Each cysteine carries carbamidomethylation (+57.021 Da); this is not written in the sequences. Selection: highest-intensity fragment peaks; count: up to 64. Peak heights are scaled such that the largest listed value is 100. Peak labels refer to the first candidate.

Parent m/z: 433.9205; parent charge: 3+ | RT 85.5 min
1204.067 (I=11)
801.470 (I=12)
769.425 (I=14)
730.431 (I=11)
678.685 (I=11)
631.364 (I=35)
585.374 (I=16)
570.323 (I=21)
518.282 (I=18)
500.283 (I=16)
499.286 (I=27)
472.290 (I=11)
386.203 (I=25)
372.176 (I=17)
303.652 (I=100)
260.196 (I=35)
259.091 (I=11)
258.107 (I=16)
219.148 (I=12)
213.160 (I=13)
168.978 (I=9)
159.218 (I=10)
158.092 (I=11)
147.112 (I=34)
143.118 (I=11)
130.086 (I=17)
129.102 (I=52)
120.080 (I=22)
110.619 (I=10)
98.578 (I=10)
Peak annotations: 147.11 y1, 260.20 y2, 518.28 y4, 631.36 y5, 730.43 y6, 801.47 y7, 386.20 b4, 499.29 b5, 570.32 b6, 129.10 y1-H2O, 130.09 y1-NH3, 258.11 int. N(deam)AA, 372.18 int. LEE
Plausible peptides:
* KN(deam)AAIAVLEELK	0.95
PTMs: deamidation on N2 | Chemical formula: C58H102N14O19 | Calculated monoisotopic mass: 1298.7446 Da | Mass error: -3.8 ppm | Matched intensity: 52% | Backbone bonds with an ion: 7 of 11 | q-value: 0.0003 | Protein match: Double-stranded RNA-binding protein Staufen homolog 1 (STAU1, O95793) | Organism: Homo sapiens

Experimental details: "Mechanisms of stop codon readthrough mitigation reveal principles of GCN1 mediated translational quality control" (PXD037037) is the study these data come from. The study's record names Caenorhabditis elegans and Homo sapiens. The protein sample was treated with trypsin for digestion. Acquisition details: instrument Q Exactive HF, fragmentation HCD.